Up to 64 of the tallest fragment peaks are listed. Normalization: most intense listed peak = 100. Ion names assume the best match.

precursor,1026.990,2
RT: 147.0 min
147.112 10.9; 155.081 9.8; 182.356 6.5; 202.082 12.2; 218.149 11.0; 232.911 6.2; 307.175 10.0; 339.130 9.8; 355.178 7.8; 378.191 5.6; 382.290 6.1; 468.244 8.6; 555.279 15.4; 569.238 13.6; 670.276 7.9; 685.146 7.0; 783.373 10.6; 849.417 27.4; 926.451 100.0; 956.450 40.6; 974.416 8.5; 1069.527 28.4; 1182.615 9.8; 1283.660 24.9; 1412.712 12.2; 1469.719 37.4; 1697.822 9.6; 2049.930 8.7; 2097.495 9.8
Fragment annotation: 147.112 = y1 | 218.149 = y2 | 468.244 = y4 | 555.279 = y5 | 956.450 = y8 | 1069.527 = y9 | 1182.615 = y10 | 1283.660 = y11 | 1412.712 = y12 | 1469.719 = y13 | 1697.822 = y15 | 849.417 = y15(2+) | 926.451 = y17(2+) | 202.082 = b2 | 339.130 = b4-NH3 | 155.081 = int PG | 569.238 = int PGPMGE
Likeliest peptide: SNPGPMGETLLC[Carbamidomethyl]QLSSYAK
Estimated confidence: 0.99
Also possible: nothing close
Monoisotopic mass: 2051.9656 Da; Intensity explained: 80%; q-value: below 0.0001; Protein match: KAT8 regulatory NSL complex subunit 2 (Kansl2, Q8BQR4); Protein positions: 106-124; Species: Mus musculus; Residues the ladder does not order: S1-N2, P3-G4, P5-M6, C12-L14, S16-Y17

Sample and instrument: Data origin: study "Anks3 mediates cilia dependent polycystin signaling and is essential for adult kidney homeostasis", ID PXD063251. Organism: Mus musculus. Recorded for this sample: strain: Pkd1 flox/flox; Pax8rtTA; TetOCre; material: primary kidney cell culture; extract: anti-Anks3 immunoprecipitate, 75 kDa gel band. Enzyme: trypsin. The instrument was Q Exactive Plus.